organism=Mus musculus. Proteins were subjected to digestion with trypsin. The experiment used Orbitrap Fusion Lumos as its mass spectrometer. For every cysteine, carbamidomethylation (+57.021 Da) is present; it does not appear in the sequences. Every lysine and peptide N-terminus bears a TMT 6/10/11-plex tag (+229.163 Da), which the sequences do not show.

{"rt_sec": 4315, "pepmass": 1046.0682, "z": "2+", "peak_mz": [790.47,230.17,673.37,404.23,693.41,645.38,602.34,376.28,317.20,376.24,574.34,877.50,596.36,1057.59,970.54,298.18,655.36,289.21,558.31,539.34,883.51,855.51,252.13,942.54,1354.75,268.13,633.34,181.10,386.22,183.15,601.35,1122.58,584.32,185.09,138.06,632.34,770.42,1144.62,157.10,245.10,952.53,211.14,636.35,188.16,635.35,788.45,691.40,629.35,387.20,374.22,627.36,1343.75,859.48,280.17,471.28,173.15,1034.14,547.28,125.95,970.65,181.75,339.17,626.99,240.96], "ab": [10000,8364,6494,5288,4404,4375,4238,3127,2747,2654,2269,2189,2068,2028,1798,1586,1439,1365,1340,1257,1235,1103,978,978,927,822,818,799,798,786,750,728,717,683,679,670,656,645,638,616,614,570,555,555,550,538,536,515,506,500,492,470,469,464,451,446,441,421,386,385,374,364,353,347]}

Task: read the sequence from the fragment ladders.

Neutral precursor mass: 2090.122 Da, from m/z 1046.0682 at charge 2+.

y-ion ladder, read starting at the C-terminus, from H2O plus a proton (19.018):
y1 376.28: +357.26 = K(+229.16)
y2 539.34: +163.06 = Y
y3 596.36: +57.02 = G
y4 693.41: +97.05 = P
y5 790.47: +97.06 = P
y6 877.50: +87.03 = S
Delta mass, final y ion to intact peptide (MH+): 1213.63 = a stretch that the mass alone does not identify

b ladder as read from the N-terminus, with a proton (1.007) as the base:
b1 317.20: +316.19 = S with the terminal +229.16
b2 404.23: +87.03 = S
b4 602.34: +198.11 = a gap consistent with P + T
b5 673.37: +71.03 = A
b6 770.42: +97.05 = P
b7 883.51: +113.09 = L/I
b8 970.54: +87.03 = S

Joining the ladders at b 970.54 and y 877.50: 244.10 = a gap consistent with M(+15.99) + P

Combined: SS{198.11}APLS{244.10}SPPGYK. These steps give only the mass of each gap. I and L are not distinguished.

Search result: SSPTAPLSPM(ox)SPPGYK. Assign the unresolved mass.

The gap of 198.11 is PT, calculated 198.100.
The gap of 244.10 is PM(ox), calculated 244.088.
Total: 2090.112 Da calculated, 2090.122 Da from the precursor.

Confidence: 85%
Close rivals: SSPTAPLSP(ox)MSPPGYK: 15%
Peak annotations (top candidate): 157.10 [internal-SP-CO] | 183.15 [internal-PL-CO] | 185.09 [internal-SP] | 211.14 [internal-PL] | 230.17 [intact tag] | 245.10 [internal-PM(ox)] | 252.13 [internal-PPG] | 280.17 [internal-PLS-H2O] | 289.21 [a1] | 298.18 [internal-PLS] | 317.20 [b1] | 339.17 [internal-SPPG] | 376.24 [a2] | 376.28 [y1] | 386.22 [b2-H2O] | 404.23 [b2] | 539.34 [y2] | 574.34 [a4] | 584.32 [b4-H2O] | 596.36 [y3] | 602.34 [b4] | 645.38 [a5] | 655.36 [b5-H2O] | 673.37 [b5] | 693.41 [y4] | 770.42 [b6] | 790.47 [y5] | 855.51 [a7] | 859.48 [y6-H2O] | 877.50 [y6] | 883.51 [b7] | 942.54 [a8] | 952.53 [b8-H2O] | 970.54 [b8] | 1057.59 [y8-CH4SO] | 1144.62 [y9-CH4SO] | 1354.75 [y11-CH4SO]